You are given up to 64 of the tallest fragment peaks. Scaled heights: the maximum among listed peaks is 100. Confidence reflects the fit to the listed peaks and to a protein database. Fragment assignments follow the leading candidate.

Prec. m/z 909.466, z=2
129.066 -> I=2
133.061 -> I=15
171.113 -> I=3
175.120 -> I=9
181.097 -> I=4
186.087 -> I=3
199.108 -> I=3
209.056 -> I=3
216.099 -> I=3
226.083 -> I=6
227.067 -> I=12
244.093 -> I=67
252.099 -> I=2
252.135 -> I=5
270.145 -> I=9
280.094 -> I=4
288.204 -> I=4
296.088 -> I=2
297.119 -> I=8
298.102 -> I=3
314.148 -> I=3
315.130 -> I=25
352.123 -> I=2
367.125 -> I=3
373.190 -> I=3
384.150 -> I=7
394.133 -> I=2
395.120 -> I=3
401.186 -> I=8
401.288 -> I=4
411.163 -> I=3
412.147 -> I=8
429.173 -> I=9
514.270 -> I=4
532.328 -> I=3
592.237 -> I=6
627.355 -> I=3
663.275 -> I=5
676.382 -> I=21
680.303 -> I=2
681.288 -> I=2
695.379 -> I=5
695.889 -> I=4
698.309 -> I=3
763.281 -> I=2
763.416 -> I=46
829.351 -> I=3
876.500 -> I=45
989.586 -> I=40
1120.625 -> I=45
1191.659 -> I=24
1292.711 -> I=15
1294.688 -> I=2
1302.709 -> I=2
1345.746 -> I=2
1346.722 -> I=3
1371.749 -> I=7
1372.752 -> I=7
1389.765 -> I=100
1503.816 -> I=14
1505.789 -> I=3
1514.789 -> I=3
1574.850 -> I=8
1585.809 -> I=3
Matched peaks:
1389.765 → y13
244.093 → b2
763.416 → y7
876.500 → y8
1120.625 → y10
989.586 → y9
315.130 → b3
1191.659 → y11
676.382 → y6
1292.711 → y12
1503.816 → y14
227.067 → b2-NH3
429.173 → b4
175.120 → y1
270.145 → int. PTA
401.186 → int. PTAM
297.119 → b3-H2O
1574.850 → y15
412.147 → b4-NH3
1372.752 → y13-H2O M+1
1371.749 → y13-H2O
226.083 → b2-H2O
252.135 → int. PTA-H2O
695.379 → y13++
514.270 → int. PTAML
401.288 → y3
181.097 → int. PT-H2O
288.204 → y2
171.113 → int. PT-CO
216.099 → a2
627.355 → int. PTAMLL
199.108 → int. PT
829.351 → b8
532.328 → y4
298.102 → b3-NH3
698.309 → b7
314.148 → int. QAN
411.163 → b4-H2O
186.087 → int. AN
681.288 → b7-NH3
680.303 → b7-H2O
Suggested sequence: DQANPTAMLLSGSMLLR
Posterior probability: 99%
Competing matches: -
Molecular formula: C76H132N22O25S2
Calculated monoisotopic mass: 1816.9175 Da
Intensity explained: 88%
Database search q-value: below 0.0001
Organism: Gibberella zeae
Neutral mass: 1816.917 Da
Order not fixed by the main ion series: D1-Q2, G12-S13

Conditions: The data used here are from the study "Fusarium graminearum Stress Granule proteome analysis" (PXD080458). The sample analysed here came from Fusarium graminearum. Sample details: extract: stress granule-enriched fraction. The enzyme used for digestion was trypsin. Instrument: Q Exactive.